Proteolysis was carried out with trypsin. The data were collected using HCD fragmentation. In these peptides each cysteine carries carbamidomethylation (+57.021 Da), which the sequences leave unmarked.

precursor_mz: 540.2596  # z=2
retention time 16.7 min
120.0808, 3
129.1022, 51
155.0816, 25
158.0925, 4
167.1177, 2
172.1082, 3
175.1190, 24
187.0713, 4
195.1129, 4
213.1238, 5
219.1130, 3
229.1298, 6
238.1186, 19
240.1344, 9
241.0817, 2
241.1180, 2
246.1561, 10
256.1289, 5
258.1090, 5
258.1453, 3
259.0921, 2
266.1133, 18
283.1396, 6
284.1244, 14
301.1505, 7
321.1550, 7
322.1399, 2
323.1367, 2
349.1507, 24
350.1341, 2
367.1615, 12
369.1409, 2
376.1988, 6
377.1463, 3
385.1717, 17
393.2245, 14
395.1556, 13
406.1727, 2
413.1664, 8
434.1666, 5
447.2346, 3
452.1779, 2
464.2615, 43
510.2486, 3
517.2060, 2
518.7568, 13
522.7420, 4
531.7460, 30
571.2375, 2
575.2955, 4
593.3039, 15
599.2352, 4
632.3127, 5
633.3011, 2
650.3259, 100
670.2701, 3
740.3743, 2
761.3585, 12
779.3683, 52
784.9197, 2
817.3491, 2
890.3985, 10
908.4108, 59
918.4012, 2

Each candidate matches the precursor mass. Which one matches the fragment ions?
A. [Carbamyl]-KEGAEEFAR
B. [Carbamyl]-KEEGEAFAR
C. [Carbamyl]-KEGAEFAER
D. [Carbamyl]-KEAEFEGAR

B, that is, [Carbamyl]-KEEGEAFAR.

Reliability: 0.99
Interpreted peaks: imm F = 120.0808 | y1-NH3 = 158.0925 | b1 = 172.1082 | y1 = 175.1190 | int. EG = 187.0713 | int. AF = 219.1130 | y2-NH3 = 229.1298 | int. EE-H2O = 241.0817 | y2 = 246.1561 | int. GEA = 258.1090 | int. EE = 259.0921 | b2-H2O = 283.1396 | b2-NH3 = 284.1244 | b2 = 301.1505 | y3-NH3 = 376.1988 | y3 = 393.2245 | b3-NH3 = 413.1664 | y4-NH3 = 447.2346 | y4 = 464.2615 | prec-NH3^2+ = 531.7460 | y5-H2O = 575.2955 | y5 = 593.3039 | b5-NH3 = 599.2352 | y6-H2O = 632.3127 | y6-NH3 = 633.3011 | y6 = 650.3259 | b6-NH3 = 670.2701 | y7-H2O = 761.3585 | y7 = 779.3683 | y8-H2O = 890.3985 | y8 = 908.4108